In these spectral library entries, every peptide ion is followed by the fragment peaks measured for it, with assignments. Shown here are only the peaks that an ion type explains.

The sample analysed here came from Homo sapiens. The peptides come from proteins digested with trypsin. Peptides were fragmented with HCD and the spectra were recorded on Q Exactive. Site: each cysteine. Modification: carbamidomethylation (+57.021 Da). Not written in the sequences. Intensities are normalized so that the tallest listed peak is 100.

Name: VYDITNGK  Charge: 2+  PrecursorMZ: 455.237
129.102	32	y1-H2O
130.086	10	y1-NH3
136.076	100	imm Y
147.113	19	y1
201.123	14	int(DI-CO)
204.134	12	y2
229.118	6	int(DI)
235.144	66	a2
263.139	8	b2
301.150	9	y3-NH3
318.177	18	y3
378.164	6	b3
402.198	12	y4-NH3
419.224	29	y4
514.297	10	y5-H2O
532.310	21	y5
629.325	5	y6-H2O
630.309	8	y6-NH3
647.336	65	y6
810.398	30	y7
Probability correct: 0.99

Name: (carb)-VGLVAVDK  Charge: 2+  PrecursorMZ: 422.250
129.102	48	y1-H2O
130.086	18	y1-NH3
143.081	39	b1
147.113	32	y1
200.103	32	b2
262.139	41	y2
270.181	29	int(GLV)
285.192	10	a3
313.187	9	b3
341.218	38	int(GLVA)
361.207	30	y3
432.245	53	y4
531.314	54	y5
644.397	19	y6
701.418	100	y7
Probability correct: 0.85